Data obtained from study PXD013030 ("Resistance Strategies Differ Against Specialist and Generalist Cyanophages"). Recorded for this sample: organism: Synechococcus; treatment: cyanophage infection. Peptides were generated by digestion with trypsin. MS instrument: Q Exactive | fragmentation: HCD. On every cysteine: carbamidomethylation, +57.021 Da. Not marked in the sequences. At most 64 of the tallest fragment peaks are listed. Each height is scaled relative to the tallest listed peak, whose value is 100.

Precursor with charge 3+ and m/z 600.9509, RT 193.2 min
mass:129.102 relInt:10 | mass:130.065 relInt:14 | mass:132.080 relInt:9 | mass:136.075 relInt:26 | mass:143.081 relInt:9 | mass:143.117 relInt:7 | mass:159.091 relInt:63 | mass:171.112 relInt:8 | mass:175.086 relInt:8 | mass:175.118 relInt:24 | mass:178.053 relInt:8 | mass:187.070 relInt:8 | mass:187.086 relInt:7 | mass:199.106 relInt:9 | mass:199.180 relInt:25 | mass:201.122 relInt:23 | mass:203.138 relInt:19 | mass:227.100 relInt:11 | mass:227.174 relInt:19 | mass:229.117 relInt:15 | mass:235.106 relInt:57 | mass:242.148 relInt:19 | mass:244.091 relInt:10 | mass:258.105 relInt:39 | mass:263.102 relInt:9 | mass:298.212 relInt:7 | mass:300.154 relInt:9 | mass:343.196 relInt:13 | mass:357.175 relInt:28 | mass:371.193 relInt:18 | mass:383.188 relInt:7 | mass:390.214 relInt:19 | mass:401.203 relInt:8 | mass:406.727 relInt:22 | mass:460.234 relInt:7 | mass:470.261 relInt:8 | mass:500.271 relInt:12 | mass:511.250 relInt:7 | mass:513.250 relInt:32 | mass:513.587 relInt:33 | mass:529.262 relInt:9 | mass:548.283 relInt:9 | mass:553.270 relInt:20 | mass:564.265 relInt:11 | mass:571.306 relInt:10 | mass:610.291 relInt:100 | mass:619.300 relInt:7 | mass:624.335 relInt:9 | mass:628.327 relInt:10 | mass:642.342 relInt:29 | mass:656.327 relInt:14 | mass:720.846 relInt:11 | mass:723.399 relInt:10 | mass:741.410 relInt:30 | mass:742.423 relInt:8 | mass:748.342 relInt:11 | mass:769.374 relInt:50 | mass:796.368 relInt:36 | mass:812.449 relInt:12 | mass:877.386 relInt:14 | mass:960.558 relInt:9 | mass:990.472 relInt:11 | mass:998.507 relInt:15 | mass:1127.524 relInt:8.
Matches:
  ILAWYDNEWGYSQR | 0.98
Modified residues: none
Calculated mass: 1799.8267 Da
Backbone bonds with an ion: 6 of 13
Ion assignments:
y1 +R: 175.12
y4 +YSQ: 553.27
y5 +G: 610.29
y6 +W: 796.37
b2 +IL: 227.17
b3 +A: 298.21
a2: 199.18
immonium Y: 136.08
immonium W: 159.09
Probably mixed in: DFPELAHLEESELDR, charge 3, m/z 600.62; its peaks: b2 263.10, y5 619.30, y6 748.34, y7 877.39, y8 990.47, y9 1127.52